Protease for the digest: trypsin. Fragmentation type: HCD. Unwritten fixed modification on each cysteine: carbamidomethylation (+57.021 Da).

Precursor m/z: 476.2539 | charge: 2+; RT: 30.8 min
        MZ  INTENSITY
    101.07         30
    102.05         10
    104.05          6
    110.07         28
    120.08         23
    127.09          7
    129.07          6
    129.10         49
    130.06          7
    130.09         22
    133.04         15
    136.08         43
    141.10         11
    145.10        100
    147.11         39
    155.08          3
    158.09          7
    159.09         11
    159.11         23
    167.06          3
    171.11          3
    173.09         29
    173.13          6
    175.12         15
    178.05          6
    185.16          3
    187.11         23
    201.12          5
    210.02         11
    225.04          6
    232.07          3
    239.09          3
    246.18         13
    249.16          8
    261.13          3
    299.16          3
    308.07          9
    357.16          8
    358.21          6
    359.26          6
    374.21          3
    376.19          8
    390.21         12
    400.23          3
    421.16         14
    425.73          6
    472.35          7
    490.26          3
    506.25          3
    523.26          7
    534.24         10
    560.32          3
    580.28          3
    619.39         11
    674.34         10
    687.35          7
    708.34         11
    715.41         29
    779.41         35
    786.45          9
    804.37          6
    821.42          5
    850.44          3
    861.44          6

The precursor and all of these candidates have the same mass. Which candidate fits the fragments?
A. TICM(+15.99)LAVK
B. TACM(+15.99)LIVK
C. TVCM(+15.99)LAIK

Choose B, TACM(+15.99)LIVK. The number of matched b and y ions is 4 for A, 10 for B and 5 for C.

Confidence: 0.99
Fragment annotation:
104.05 imm M
129.10 y1-H2O
130.09 y1-NH3
133.04 imm C(cam)
145.10 a2
147.11 y1
155.08 b2-H2O
173.09 b2
246.18 y2
358.21 y6-CH4SO²⁺
359.26 y3
374.21 int. M(+15.99)LI
390.21 y6²⁺
421.16 int. CM(+15.99)L
425.73 y7²⁺
472.35 y4
534.24 int. CM(+15.99)LI
619.39 y5
715.41 y6-CH4SO
779.41 y6
786.45 y7-CH4SO
850.44 y7